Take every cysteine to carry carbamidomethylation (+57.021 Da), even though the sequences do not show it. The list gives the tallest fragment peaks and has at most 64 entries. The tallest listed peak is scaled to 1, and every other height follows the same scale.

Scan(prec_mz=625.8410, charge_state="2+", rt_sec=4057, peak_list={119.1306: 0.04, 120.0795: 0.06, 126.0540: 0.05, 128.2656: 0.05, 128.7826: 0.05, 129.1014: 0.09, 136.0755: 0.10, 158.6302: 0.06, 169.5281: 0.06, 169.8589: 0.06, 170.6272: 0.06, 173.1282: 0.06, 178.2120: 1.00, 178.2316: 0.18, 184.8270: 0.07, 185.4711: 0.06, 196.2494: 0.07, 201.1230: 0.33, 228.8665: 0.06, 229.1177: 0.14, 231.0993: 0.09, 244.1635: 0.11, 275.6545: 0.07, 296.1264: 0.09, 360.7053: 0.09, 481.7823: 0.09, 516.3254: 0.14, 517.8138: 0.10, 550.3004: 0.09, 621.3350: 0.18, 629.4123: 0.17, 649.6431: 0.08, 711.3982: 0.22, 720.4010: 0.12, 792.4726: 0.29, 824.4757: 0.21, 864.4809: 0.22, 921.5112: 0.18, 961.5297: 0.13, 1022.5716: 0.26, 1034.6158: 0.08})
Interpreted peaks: 136.0755 [Y immonium], 201.1230 [a2], 229.1177 [b2], 516.3254 [y3], 629.4123 [y4], 792.4726 [y5], 921.5112 [y6], 1022.5716 [y7]
Rank 1: DLTEYLK(gg)VR
Assignment confidence: almost certain, 99%
Calculated mass: 1249.6667 Da
Intensity explained: 29%
Backbone bonds with an ion: 5 of 8
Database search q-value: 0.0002
Neutral mass: 1249.667 Da
Residues the ladder does not order: D1-L2, K7-R9
Another precursor seems to contribute: PAGPVQAVPPPPPVPTEPK (3+), giving 244.1635 [y2], 550.3004 [b6], 621.3350 [b7], 720.4010 [b8], 864.4809 [y8], 961.5297 [y9]

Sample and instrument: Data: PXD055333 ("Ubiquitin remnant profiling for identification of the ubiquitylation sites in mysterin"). Sample from Homo sapiens. Sample conditions: strain: HEK293T; material: cells; genotype: mysterin RZ finger mutant (H4509A) overexpression; extract: K-ε-GG ubiquitin remnant peptide enrichment. Enzyme used for proteolysis: trypsin. Spectra from Orbitrap Fusion Lumos, fragmentation method HCD.